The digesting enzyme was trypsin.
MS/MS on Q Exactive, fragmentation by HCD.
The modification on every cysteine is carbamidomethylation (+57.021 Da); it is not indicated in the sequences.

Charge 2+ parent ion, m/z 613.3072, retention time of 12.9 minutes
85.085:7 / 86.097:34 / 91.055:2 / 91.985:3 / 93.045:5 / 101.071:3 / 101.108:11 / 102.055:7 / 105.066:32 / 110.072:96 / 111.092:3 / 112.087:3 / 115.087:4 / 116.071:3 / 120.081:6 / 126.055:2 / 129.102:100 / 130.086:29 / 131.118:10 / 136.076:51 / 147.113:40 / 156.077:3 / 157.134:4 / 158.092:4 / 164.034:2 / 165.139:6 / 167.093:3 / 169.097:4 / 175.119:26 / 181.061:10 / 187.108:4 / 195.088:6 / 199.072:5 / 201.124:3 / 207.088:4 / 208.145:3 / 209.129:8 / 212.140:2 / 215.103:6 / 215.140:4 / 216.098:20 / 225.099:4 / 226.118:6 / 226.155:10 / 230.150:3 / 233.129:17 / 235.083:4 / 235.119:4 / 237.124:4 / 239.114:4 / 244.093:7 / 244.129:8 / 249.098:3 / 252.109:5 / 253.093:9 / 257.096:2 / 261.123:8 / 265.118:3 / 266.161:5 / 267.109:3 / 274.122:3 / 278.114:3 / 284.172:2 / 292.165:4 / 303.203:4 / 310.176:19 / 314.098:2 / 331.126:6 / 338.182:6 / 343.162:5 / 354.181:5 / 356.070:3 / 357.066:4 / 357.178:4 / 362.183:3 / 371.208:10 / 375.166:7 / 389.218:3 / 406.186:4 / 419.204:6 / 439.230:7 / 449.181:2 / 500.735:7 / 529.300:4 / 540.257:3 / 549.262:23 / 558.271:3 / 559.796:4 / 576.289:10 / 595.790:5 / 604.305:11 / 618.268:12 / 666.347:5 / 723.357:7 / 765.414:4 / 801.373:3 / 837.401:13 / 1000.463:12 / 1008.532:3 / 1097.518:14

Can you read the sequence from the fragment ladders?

Precursor record: m/z 613.3072 | charge 2+ | neutral mass 1224.600 Da.

Stepping through the y ions from the C-terminus, beginning from water plus a proton (19.018):
y1 175.119: +156.101 = R
y2 338.182: +163.063 = Y
y3 439.230: +101.048 = T
y4 576.289: +137.059 = H
y5 723.357: +147.068 = F
y6 837.401: +114.044 = N
y7 1000.463: +163.062 = Y
y8 1097.518: +97.055 = P
Subtract the last y ion from the whole peptide (MH+): 128.09 = K

b ions, from the N-terminus, starting at a proton (1.007):
b2 226.155: +225.148 = possibly K + P
b3 389.218: +163.063 = Y

Match = KPYNFHTYR, mass (calc.) = 1224.604 Da.

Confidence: strong, 90%
Interpreted peaks: immonium H at 110.072; immonium Y at 136.076; y1 at 175.119; y8(2+) at 549.262; y8 at 1097.518; y6 at 837.401; y7 at 1000.463; a1 at 101.108; prec-H2O(2+) at 604.305; b3-H2O at 371.208; y4 at 576.289; b2 at 226.155; b2-NH3 at 209.129; y5 at 723.357; y7(2+) at 500.735; y3 at 439.230; int PYN at 375.166; y2 at 338.182; immonium F at 120.081; y6(2+) at 419.204; y1-NH3 at 158.092; y8-H2O(2+) at 540.257; b2-H2O at 208.145; b3 at 389.218; y5(2+) at 362.183; immonium R-NH3 at 112.087